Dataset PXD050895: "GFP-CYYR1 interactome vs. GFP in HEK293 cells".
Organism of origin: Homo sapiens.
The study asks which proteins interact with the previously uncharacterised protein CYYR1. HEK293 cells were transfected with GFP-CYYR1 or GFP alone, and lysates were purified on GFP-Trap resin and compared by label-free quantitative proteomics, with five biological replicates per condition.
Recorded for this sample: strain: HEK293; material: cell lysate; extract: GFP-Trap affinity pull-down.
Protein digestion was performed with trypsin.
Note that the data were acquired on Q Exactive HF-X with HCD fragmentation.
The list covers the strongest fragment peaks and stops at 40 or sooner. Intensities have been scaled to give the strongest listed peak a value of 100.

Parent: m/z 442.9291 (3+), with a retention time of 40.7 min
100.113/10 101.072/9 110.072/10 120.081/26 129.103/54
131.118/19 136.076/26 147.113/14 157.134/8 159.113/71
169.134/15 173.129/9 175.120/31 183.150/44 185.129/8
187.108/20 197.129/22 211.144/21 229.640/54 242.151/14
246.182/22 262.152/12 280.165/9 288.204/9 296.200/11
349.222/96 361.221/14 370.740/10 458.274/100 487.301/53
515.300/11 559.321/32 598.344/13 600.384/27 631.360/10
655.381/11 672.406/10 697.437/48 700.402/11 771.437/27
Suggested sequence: IQGKDLLTPVSR
Confidence in the match: 0.99
Lower-ranked matches: -
Mass error: -0.9 ppm
Share of listed intensity explained: 30%
Bond coverage: 7 of 11
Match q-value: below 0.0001
From protein: Alpha-ketoglutarate-dependent dioxygenase FTO (FTO, Q9C0B1)
Organism: Homo sapiens
Precursor neutral mass: 1325.765 Da
Order not fixed by the main ion series: I1-Q2, G3-L6
Fragment assignments:
100.113/10(?) 101.072/9(imm. Q) 110.072/10(?) 120.081/26(?) 129.103/54(?)
131.118/19(?) 136.076/26(?) 147.113/14(?) 157.134/8(?) 159.113/71(?)
169.134/15(?) 173.129/9(?) 175.120/31(y1) 183.150/44(?) 185.129/8(?)
187.108/20(?) 197.129/22(?) 211.144/21(?) 229.640/54(y4²⁺) 242.151/14(b2)
246.182/22(?) 262.152/12(y2) 280.165/9(y5²⁺) 288.204/9(?) 296.200/11(?)
349.222/96(?) 361.221/14(y3) 370.740/10(?) 458.274/100(y4) 487.301/53(?)
515.300/11(?) 559.321/32(y5) 598.344/13(y11-H2O²⁺) 600.384/27(?) 631.360/10(?)
655.381/11(b6) 672.406/10(y6) 697.437/48(?) 700.402/11(?) 771.437/27(?)